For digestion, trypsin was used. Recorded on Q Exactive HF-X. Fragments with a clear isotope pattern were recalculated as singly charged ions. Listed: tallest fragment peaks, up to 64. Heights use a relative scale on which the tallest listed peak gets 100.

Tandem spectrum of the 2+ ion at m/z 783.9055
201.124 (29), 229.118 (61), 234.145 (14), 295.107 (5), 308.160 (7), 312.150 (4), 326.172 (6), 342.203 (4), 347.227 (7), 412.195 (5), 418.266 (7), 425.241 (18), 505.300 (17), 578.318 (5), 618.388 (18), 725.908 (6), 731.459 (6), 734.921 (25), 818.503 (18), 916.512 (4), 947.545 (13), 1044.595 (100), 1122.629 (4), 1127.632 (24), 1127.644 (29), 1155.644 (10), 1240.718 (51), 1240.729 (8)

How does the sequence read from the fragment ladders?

The neutral mass calculated from the precursor m/z 783.9055 and charge 2+ is 1565.796 Da.

y series, C-terminal end first, starting from the mass of water plus a proton (19.018):
y2 234.145: +215.127 = a gap that fits K + S (order open)
y3 347.227: +113.082 = L/I
y4 418.266: +71.039 = A
y5 505.300: +87.034 = S
y6 618.388: +113.088 = L/I
y7 731.459: +113.071 = L/I
y8 818.503: +87.044 = S
y9 947.545: +129.042 = E
y10 1044.595: +97.050 = P
What remains between the final y ion and the whole peptide (MH+)? 522.21 = residues not identified by this step

The b ladder begins at 1.007 (a proton) and is read from the N-terminus:
b2 229.118: +228.111 = a gap that fits D + L/I, or E + V, or M + P (order open)
b3 342.203: +113.085 = L/I

Between the cleavages of b 342.203 and y 1044.595, by the precursor mass: 181.01 = T(+79.97)

That gives {228.111}LT[Phospho]PESLLSAL{215.127}; these steps do not settle the rest. Each L may be isoleucine.

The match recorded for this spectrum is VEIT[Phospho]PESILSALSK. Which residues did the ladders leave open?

228.111 Da is VE, whose residues add up to 228.111.
215.127 Da is SK, whose residues add up to 215.127.
The whole peptide comes to 1565.795 Da, against 1565.796 measured.

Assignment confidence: 99%
Peak labels: y2 = 234.145, y3 = 347.227, y4 = 418.266, y5 = 505.300, y6 = 618.388, y7 = 731.459, y8 = 818.503, y9 = 947.545, y10 = 1044.595, b2 = 229.118, b3 = 342.203, y11-H3PO4 = 1127.632, y12-H3PO4 = 1240.718, b4-H3PO4 = 425.241, a2 = 201.124, precursor-H3PO4++ = 734.921, int(IT[Phospho]) = 295.107